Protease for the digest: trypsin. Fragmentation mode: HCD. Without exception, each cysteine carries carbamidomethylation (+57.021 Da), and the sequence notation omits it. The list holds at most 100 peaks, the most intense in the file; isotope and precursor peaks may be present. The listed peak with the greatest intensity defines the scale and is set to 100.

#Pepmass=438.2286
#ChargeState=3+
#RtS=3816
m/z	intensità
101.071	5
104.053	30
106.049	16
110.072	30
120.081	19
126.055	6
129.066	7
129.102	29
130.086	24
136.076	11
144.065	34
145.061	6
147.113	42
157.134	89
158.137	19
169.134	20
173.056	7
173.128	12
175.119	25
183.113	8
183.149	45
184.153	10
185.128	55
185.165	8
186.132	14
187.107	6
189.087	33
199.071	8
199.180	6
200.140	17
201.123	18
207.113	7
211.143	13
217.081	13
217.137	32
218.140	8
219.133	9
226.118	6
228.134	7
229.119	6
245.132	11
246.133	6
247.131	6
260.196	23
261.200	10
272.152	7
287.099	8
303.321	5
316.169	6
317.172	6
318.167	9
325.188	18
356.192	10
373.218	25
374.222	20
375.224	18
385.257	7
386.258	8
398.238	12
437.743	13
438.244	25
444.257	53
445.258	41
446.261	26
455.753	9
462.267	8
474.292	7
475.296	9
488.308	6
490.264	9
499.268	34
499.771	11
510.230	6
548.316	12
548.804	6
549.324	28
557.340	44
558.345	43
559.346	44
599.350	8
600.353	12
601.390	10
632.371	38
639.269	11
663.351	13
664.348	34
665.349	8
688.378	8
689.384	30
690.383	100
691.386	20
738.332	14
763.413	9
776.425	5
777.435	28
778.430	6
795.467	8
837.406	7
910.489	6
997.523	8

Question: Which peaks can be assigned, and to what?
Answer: 147.113 is y1, 499.268 is y9^2, 189.087 is a2, 110.072 is Imm-H, 129.102 is y1-18, 130.086 is y1-17, 260.196 is y2, 217.081 is b2, 398.238 is y7^2, 499.771 is y9^2 iso1, 601.390 is y5, 261.200 is y2 iso1, 455.753 is y8^2, 490.264 is y9-18^2, 997.523 is y9, 199.071 is b2-18, 795.467 is y7, 548.804 is y10^2, 910.489 is y8, 488.308 is y4

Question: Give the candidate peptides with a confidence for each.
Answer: DTVSDGHLEVLK, 99%

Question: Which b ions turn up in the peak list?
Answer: b2.